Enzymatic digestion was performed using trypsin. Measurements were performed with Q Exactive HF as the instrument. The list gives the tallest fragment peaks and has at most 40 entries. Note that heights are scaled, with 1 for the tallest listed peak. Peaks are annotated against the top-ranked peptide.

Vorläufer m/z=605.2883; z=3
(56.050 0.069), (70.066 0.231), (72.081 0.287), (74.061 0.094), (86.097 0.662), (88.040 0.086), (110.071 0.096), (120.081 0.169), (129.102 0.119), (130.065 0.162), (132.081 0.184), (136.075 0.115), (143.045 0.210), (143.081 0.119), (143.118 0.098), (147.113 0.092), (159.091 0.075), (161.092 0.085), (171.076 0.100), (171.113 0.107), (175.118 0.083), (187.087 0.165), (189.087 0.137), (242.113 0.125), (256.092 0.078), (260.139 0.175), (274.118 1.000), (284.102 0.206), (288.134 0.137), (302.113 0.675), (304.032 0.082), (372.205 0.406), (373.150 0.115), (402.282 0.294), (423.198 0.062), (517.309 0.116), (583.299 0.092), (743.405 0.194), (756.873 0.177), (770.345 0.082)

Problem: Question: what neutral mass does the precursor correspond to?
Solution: Result 1812.843 Da; calc: (m/z − 1.00728) × 3.

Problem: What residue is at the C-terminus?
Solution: Lysine (K)

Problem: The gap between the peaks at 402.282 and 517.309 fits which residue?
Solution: It works out to 115.027, which fits aspartate (D) (residue mass 115.027).

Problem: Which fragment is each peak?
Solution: 147.113 y1 +K, 74.061 y1++, 402.282 y3 +VR, 517.309 y4 +D, 743.405 y6 +PE, 372.205 y6++, 583.299 y10++, 756.873 y13++ +AFE, 302.113 b2 +DW, 373.150 b3 +A, 129.102 y1-H2O, 284.102 b2-H2O, 88.040 a1, 274.118 a2, 143.118 internal GI-CO, 171.113 internal GI, 423.198 internal HGID, 70.066 immonium P, 72.081 immonium V, 86.097 immonium L/I, 110.071 immonium H, 120.081 immonium F, 159.091 immonium W

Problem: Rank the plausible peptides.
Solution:
1) DWAFEHGIDPEDVRK, probability 0.99